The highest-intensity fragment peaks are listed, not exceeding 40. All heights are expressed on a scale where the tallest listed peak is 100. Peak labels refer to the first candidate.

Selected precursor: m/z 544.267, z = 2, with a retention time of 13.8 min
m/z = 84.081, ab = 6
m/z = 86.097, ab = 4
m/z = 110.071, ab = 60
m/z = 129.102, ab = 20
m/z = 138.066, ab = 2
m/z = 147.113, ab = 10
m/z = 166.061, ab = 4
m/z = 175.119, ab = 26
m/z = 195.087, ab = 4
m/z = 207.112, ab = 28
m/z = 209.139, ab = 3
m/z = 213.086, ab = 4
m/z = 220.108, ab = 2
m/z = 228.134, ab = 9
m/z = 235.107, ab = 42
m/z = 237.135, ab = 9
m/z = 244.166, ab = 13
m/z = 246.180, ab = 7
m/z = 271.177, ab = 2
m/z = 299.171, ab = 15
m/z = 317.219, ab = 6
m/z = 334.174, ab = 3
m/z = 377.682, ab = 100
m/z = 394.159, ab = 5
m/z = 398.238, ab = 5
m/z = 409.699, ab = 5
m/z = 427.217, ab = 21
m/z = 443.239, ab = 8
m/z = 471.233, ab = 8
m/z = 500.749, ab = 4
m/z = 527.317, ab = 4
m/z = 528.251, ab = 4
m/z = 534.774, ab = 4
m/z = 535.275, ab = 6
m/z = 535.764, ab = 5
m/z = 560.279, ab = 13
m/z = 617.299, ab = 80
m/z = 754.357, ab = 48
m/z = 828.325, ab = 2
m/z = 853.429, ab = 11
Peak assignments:
ion	m/z
y1	175.119
y5	560.279
y6	617.299
y7	754.357
y7++	377.682
y8	853.429
y8++	427.217
y9++	500.749
b2	235.107
b3	334.174
b4	471.233
b5	528.251
a2	207.112
a4	443.239
HG internal	195.087
VH-CO internal	209.139
VH internal	237.135
H immonium	110.071
First choice: SFVHGGAQER (confidence 0.99)
Formula: C46H70N16O15
Intensity explained: 77%
Observed mass: 1086.519 Da

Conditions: Digestion was done with trypsin.